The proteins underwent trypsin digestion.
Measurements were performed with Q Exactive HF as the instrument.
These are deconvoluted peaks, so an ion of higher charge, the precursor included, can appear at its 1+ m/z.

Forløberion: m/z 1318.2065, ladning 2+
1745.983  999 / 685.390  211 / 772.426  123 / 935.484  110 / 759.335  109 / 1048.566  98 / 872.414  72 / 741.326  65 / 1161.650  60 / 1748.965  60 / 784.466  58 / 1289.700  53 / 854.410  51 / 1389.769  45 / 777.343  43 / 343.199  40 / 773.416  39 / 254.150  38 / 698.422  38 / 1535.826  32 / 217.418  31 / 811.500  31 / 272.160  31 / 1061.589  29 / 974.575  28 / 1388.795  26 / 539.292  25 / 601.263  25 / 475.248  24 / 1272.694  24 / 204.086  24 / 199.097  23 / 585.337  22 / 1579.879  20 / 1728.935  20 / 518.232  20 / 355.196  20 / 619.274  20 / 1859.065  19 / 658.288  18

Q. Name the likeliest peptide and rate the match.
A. GTIASMDTIPLFVQLLYSPLDNVK (0.99)

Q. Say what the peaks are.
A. 254.150 = b3-H2O | 272.160 = b3 | 343.199 = b4 | 475.248 = y4 | 585.337 = internal PLFVQ | 658.288 = b7-H2O | 685.390 = y6 | 698.422 = internal PLFVQL | 759.335 = b8-H2O | 772.426 = y7 | 777.343 = b8 | 872.414 = b9-H2O | 935.484 = y8 | 1048.566 = y9 | 1161.650 = y10 | 1272.694 = y11-NH3 | 1289.700 = y11 | 1388.795 = y12 | 1535.826 = y13 | 1728.935 = y15-NH3 | 1745.983 = y15 | 1859.065 = y16

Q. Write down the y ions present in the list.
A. y4, y6, y7, y8, y9, y10, y11, y12, y13, y15 and y16.

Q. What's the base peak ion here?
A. At m/z 1745.983 the ion is y15, which denotes the last 15 residues (PLFVQLLYSPLDNVK), charge 1+.

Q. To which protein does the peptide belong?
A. Junction plakoglobin a (jupa, Q9PVF7), residues 566 to 589.

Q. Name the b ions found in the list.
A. b3, b4 and b8.